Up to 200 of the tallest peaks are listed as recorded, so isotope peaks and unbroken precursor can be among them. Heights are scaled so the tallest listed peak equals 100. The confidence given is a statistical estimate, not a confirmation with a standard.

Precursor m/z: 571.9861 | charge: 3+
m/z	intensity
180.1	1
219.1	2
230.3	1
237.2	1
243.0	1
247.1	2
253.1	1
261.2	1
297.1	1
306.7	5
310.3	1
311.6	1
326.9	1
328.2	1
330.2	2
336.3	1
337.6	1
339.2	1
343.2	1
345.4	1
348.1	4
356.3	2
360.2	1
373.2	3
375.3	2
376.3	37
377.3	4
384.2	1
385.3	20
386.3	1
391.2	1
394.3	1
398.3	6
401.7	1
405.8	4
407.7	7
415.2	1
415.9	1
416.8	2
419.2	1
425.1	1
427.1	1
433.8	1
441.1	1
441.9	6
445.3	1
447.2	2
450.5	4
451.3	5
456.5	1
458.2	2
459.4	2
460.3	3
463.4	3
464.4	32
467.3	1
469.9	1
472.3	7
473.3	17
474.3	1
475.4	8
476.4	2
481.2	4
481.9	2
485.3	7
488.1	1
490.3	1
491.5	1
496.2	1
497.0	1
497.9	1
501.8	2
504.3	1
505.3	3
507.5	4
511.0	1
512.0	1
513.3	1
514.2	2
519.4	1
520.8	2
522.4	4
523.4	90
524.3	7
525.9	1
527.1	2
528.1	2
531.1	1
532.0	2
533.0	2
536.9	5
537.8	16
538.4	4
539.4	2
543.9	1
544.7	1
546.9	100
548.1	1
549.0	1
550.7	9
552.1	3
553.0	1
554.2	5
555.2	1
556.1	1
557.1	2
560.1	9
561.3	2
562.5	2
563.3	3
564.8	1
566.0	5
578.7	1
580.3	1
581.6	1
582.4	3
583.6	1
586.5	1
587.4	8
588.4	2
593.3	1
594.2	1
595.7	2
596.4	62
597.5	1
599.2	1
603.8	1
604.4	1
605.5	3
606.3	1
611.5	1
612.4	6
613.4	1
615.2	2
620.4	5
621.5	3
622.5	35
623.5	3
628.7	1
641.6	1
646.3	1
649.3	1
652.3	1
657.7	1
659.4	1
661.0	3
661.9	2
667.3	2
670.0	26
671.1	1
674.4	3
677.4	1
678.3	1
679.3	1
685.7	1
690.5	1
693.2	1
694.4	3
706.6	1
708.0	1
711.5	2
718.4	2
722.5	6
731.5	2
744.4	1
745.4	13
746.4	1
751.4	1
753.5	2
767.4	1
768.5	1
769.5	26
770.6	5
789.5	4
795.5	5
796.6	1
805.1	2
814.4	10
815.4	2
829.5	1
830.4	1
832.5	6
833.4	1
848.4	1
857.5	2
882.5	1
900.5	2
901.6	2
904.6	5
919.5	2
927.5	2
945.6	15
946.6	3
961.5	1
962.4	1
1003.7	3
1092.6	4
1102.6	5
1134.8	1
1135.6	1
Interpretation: [TMT6plex]-C[Carbamidomethyl]GNIASIM[Oxidation]VFK[TMT6plex]
ID confidence: very strong
Mods: a TMT 6/10/11-plex tag on the N-terminus, carbamidomethylation on C1, oxidation on M8 and a TMT 6/10/11-plex tag on K11
Backbone bonds with an ion: 8 of 10
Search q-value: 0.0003
Taxon: Homo sapiens
Neutral mass: 1712.936 Da
Peak annotations: b(8)²⁺ at 546.9, y(2) at 523.4, b(9)²⁺ at 596.4, y(1) at 376.3, y(3) at 622.5, b(7)-H2O²⁺ at 464.4, b(10)²⁺ at 670.0, y(4) at 769.5, y(4)²⁺ at 385.3, b(7)²⁺ at 473.3, b(8)-H2O²⁺ at 537.8, b(7) at 945.6, b(5) at 745.4, b(6)-H2O at 814.4, b(9)-H2O²⁺ at 587.4, y(2) iso1 at 524.3, y(6)²⁺ at 485.3, y(5)²⁺ at 441.9, b(6) at 832.5, y(4) iso1 at 770.6, y(1) iso1 at 377.3, b(8) at 1092.6, y(3) iso1 at 623.5, y(3)-NH3 at 605.5, b(4) at 674.4, b(7) iso1 at 946.6, b(5)²⁺ at 373.2, b(2) at 447.2, b(6)-H2O iso1 at 815.4, b(5) iso1 at 746.4, b(6) iso1 at 833.4

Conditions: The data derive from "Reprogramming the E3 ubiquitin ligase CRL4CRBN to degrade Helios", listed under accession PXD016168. Species: Homo sapiens. Sample conditions: run type: fraction series; strain: Jurkat; material: cells; health: T-cell acute lymphoblastic leukemia cell line; time: 4 hours; tmt channels: vehicle (DMSO) x3, ALV1 1 µM, ALV2 1 µM; fraction: 23. Digest: trypsin. Peptides were fragmented with CID and the spectra were recorded on Orbitrap Fusion Lumos. Low-resolution MS/MS; allow 0.5 m/z on fragment masses.